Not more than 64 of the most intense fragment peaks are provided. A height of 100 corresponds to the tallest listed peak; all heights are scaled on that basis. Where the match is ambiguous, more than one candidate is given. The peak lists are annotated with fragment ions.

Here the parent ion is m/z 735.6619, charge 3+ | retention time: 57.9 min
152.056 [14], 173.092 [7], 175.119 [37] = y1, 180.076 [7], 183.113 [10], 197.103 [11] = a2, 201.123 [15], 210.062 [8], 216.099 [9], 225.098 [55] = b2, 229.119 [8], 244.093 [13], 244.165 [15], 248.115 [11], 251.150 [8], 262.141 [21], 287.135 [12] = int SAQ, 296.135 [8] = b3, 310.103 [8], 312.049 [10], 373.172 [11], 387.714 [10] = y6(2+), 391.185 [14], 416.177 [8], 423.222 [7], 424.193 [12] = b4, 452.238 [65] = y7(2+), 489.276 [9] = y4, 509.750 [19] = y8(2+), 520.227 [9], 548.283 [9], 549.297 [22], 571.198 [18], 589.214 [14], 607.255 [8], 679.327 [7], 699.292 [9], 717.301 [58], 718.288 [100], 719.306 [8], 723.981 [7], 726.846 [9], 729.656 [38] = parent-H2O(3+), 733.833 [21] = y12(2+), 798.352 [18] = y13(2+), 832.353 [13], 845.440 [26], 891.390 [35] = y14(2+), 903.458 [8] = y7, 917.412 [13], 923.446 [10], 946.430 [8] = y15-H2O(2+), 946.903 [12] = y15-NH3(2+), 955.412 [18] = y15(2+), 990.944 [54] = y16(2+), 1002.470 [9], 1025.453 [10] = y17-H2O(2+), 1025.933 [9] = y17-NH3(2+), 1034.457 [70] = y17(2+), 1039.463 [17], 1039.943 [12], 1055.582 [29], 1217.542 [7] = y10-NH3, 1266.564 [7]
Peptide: HSAQWETMTDDERESVQR (very high, 99%)
Modifications: none
Protein's organism: Caenorhabditis elegans
Precursor neutral mass: 2203.964 Da
Order not fixed by the main ion series: T7-D10, R13-E14, S15-Q17

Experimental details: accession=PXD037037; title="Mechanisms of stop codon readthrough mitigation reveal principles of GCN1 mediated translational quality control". Organisms in this study: Caenorhabditis elegans and Homo sapiens. Digestion protease: trypsin. Run on Q Exactive HF, fragmented with HCD.